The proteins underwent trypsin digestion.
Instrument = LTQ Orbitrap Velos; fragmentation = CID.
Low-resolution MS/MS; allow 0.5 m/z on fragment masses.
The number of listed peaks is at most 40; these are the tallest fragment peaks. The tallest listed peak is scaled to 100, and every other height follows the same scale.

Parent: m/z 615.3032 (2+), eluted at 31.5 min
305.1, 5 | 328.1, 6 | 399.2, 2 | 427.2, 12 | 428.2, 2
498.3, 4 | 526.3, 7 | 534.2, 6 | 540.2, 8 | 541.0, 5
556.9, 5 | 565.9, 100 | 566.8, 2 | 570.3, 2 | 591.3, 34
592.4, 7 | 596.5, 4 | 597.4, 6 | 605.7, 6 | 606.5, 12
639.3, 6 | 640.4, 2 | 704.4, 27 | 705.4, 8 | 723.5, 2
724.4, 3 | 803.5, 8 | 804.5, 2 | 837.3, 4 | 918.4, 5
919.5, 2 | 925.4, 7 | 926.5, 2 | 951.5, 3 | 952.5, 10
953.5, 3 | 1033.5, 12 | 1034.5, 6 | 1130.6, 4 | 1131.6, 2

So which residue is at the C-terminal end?
It is lysine (K).

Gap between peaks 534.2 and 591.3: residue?
The peaks are 57.1 apart, matching glycine (G) with residue mass 57.0.

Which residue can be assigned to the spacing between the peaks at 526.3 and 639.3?
Subtraction gives 113.0, which matches the residue mass of leucine or isoleucine (L/I) (113.1).

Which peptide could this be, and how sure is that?
VPDDVLGGGDGTK, 99%

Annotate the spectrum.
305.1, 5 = y3 | 328.1, 6 = ? | 399.2, 2 = a4 | 427.2, 12 = b4 | 428.2, 2 = b4 isotope
498.3, 4 = a5 | 526.3, 7 = b5 | 534.2, 6 = y6 | 540.2, 8 = ? | 541.0, 5 = ?
556.9, 5 = ? | 565.9, 100 = y12 2+ | 566.8, 2 = ? | 570.3, 2 = ? | 591.3, 34 = y7
592.4, 7 = y7 isotope | 596.5, 4 = ? | 597.4, 6 = ? | 605.7, 6 = ? | 606.5, 12 = precursor-H2O 2+
639.3, 6 = b6 | 640.4, 2 = b6 isotope | 704.4, 27 = y8 | 705.4, 8 = y8 isotope | 723.5, 2 = ?
724.4, 3 = ? | 803.5, 8 = y9 | 804.5, 2 = y9 isotope | 837.3, 4 = ? | 918.4, 5 = y10
919.5, 2 = y10 isotope | 925.4, 7 = b10 | 926.5, 2 = b10 isotope | 951.5, 3 = ? | 952.5, 10 = ?
953.5, 3 = ? | 1033.5, 12 = y11 | 1034.5, 6 = y11 isotope | 1130.6, 4 = y12 | 1131.6, 2 = y12 isotope

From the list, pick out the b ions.
b4, b5, b6 and b10.